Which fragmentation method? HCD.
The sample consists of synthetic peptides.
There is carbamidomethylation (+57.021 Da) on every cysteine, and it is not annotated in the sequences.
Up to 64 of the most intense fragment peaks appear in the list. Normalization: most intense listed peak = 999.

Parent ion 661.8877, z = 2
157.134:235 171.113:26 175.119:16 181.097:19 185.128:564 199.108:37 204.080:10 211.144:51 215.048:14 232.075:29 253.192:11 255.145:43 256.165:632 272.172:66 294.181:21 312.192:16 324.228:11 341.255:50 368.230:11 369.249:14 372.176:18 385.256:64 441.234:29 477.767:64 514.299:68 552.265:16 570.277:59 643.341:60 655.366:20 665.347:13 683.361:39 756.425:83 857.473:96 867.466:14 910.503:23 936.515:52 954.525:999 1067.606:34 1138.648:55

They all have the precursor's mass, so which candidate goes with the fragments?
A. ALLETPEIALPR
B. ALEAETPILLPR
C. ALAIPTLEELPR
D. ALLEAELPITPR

It's C: ALAIPTLEELPR.

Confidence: secure, 99%
Ion assignments: 157.134 -> a_2, 171.113 -> PT-CO internal, 175.119 -> y_1, 181.097 -> PT-H2O internal, 185.128 -> b_2, 199.108 -> PT internal, 211.144 -> IP internal, 255.145 -> y_2-NH3, 256.165 -> b_3, 272.172 -> y_2, 294.181 -> IPT-H2O internal, 312.192 -> IPT internal, 341.255 -> a_4, 368.230 -> y_3-NH3, 369.249 -> b_4, 372.176 -> LEE internal, 385.256 -> y_3, 441.234 -> PTLE internal, 477.767 -> y_8²⁺, 514.299 -> y_4, 570.277 -> PTLEE internal, 643.341 -> y_5, 683.361 -> PTLEEL internal, 756.425 -> y_6, 857.473 -> y_7, 936.515 -> y_8-H2O, 954.525 -> y_8, 1067.606 -> y_9, 1138.648 -> y_10